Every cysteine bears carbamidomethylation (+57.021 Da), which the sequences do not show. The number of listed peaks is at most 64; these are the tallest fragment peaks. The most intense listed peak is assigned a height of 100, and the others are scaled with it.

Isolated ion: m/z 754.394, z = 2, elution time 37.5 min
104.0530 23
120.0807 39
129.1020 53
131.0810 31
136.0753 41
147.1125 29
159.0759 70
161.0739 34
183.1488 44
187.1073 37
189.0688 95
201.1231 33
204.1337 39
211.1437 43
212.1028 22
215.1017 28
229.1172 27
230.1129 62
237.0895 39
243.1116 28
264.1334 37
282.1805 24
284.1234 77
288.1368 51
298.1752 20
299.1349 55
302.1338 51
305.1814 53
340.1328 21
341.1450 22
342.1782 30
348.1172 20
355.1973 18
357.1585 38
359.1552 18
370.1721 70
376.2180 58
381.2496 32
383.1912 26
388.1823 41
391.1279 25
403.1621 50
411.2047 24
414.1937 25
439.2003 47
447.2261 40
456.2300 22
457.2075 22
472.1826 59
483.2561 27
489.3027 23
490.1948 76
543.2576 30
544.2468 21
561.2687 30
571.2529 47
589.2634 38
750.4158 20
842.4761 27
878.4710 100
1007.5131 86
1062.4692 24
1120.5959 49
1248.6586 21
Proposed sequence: SATGALEGANFLATGK - 99%
Modifications: none | Formula: C65H106N18O23 | Explained intensity: 39% | Cleavage: one end was not made by the enzyme
Fragment ions: 147.1125 is y_1 | 204.1337 is y_2 | 305.1814 is y_3 | 376.2180 is y_4 | 489.3027 is y_5 | 750.4158 is y_7 | 878.4710 is y_9 | 1007.5131 is y_10 | 1120.5959 is y_11 | 1248.6586 is y_13 | 159.0759 is b_2 | 388.1823 is b_5 | 129.1020 is y_1-H2O | 187.1073 is y_2-NH3 | 299.1349 is b_4-H2O | 370.1721 is b_5-H2O | 483.2561 is b_6-H2O | 131.0810 is a_2 | 212.1028 is int ATG-H2O | 230.1129 is int ATG | 120.0807 is imm(F)

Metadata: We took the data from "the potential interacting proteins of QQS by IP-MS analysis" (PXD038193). The sample was sourced from Arabidopsis thaliana. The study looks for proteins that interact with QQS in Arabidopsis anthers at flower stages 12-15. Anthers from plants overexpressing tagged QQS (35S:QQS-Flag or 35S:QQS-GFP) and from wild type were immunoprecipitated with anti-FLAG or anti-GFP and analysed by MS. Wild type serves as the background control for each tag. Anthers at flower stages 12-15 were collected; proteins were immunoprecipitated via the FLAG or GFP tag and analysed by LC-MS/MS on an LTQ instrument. Proteolysis was carried out with trypsin. The instrument was LTQ, and the fragmentation method was HCD.